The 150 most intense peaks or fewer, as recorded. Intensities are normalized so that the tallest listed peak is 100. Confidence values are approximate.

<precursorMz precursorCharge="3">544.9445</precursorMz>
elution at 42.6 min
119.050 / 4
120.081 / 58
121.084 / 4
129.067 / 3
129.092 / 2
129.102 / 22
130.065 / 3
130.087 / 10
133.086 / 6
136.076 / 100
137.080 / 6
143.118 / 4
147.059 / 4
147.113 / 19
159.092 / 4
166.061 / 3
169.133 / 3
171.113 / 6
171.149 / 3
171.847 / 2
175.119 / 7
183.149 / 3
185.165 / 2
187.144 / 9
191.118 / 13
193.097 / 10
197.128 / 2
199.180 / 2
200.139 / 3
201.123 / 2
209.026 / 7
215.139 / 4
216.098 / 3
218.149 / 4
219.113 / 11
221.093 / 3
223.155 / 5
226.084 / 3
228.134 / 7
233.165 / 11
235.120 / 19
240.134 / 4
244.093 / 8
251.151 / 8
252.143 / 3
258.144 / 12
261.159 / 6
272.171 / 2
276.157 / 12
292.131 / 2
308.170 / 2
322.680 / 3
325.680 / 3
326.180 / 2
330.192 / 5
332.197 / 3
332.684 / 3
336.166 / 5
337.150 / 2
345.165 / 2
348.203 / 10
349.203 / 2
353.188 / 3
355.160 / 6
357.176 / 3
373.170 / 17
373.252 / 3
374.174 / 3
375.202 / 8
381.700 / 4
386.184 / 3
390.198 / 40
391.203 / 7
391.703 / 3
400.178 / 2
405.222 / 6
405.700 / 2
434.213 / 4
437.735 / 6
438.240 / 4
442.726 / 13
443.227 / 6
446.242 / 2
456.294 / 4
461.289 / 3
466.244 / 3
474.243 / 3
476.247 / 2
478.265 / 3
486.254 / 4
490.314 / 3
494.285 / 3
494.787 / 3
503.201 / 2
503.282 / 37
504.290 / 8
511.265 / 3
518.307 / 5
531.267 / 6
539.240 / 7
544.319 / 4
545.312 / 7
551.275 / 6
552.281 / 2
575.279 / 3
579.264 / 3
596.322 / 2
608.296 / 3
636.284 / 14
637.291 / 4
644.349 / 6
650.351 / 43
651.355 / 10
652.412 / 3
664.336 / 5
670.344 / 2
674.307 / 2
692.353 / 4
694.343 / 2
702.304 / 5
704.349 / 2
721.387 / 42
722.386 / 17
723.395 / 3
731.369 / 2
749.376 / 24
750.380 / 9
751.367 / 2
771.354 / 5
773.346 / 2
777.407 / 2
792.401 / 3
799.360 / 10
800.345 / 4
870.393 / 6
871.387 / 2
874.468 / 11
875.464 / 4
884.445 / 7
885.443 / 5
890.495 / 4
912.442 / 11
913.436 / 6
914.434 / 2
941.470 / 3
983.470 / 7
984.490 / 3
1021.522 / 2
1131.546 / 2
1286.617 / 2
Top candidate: LPHLGC[Propionamide]GYAFINEK - strong, 90%
Modified residues: propionamide on C6
Theoretical neutral mass: 1631.8130 Da
Mass error: -0.8 ppm
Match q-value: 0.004
Assigned peaks: 136.08 [imm. Y], 120.08 [imm. F], 650.35 [y5], 721.39 [y6], 390.20 [y3], 503.28 [y4], 749.38 [b7], 129.10 [y1-H2O], 235.12 [internal-PH], 147.11 [y1], 722.39 [y6 13C], 373.17 [y3-NH3], 191.12 [internal-AF-CO], 442.73 [y7(2+)], 258.14 [y2-H2O], 276.16 [y2], 219.11 [internal-AF], 912.44 [b8], 233.17 [internal-FI-CO], 651.36 [y5 13C], 348.20 [b3], 130.09 [y1-NH3], 193.10 [internal-GY-CO], 750.38 [b7 13C], 244.09 [internal-NE], 251.15 [internal-HL], 375.20 [internal-FIN], 884.45 [y7], 228.13 [internal-IN], 983.47 [b9], 391.20 [y3 13C], 171.11 [internal-LG], 405.22 [internal-PHLG], 137.08 [imm. Y 13C], 443.23 [y7(2+) 13C], 261.16 [internal-FI], 330.19 [b3-H2O], 885.44 [y7 13C], 223.16 [internal-HL-CO], 518.31 [b5], 486.25 [y4-NH3], 434.21 [y7-NH3(2+)], 143.12 [internal-LG-CO], 692.35 [b6], 121.08 [imm. F 13C], 461.29 [b4], 325.68 [y5(2+)], 490.31 [a5], 200.14 [internal-IN-CO], 183.15 [a2], 332.20 [internal-AFI], 941.47 [y8], 216.10 [internal-NE-CO], 357.18 [internal-INE], 252.14 [y4(2+)], 723.40 [y6 13C2], 226.08 [internal-NE-H2O], 221.09 [internal-GY], 374.17 [y3-NH3 13C], 349.20 [b3 13C], 446.24 [internal-AFIN], 308.17 [internal-HLG], 670.34 [b12-H2O(2+)], 326.18 [y5(2+) 13C], 292.13 [internal-GYA], 751.37 [y13-H2O(2+)], 731.37 [b7-H2O]

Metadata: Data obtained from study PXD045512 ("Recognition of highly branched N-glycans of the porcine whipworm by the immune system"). Sample: Trichuris suis. The protease used was trypsin. Instrument for these spectra: Q Exactive.